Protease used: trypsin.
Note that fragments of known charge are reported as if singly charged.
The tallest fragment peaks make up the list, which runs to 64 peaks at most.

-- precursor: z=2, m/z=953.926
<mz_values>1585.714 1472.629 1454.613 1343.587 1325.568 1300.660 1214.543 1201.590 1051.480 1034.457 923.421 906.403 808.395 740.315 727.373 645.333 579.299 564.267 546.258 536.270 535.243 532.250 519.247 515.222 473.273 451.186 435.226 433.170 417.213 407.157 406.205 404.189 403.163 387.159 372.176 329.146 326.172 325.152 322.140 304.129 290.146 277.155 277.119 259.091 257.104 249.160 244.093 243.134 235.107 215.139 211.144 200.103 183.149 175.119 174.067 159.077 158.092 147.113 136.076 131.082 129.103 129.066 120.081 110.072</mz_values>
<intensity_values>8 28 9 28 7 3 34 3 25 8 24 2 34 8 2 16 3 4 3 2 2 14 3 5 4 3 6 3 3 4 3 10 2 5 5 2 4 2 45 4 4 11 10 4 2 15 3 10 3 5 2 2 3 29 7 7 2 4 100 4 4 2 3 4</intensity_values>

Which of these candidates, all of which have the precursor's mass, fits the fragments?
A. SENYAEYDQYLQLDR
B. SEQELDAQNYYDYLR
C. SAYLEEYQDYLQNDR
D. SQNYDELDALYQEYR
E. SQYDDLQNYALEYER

Candidate C. Matched b and y ions: 2 for A, 1 for B, 16 for C, 1 for D and 1 for E.

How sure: 99%
Peak annotations:
136.076	Imm-Y
322.140	b3
808.395	y6
1214.543	y9
175.119	y1
1472.629	y11
1343.587	y10
1051.480	y8
923.421	y7
645.333	y5
249.160	internal-YL-CO
532.250	y4
277.155	internal-YL
404.189	y3
243.134	internal-LE
1454.613	y11-H2O
1034.457	y8-NH3
1585.714	y12
1325.568	y10-H2O
159.077	b2
435.226	b4
215.139	internal-LE-CO
372.176	internal-LEE
515.222	y4-NH3
387.159	y3-NH3
290.146	y2
259.091	internal-EE
407.157	internal-YQD
131.082	a2
564.267	b5
304.129	b3-H2O
417.213	b4-H2O
546.258	b5-H2O
244.093	internal-QD
235.107	internal-AY
158.092	y1-NH3
535.243	internal-YLEE
906.403	y7-NH3
536.270	a5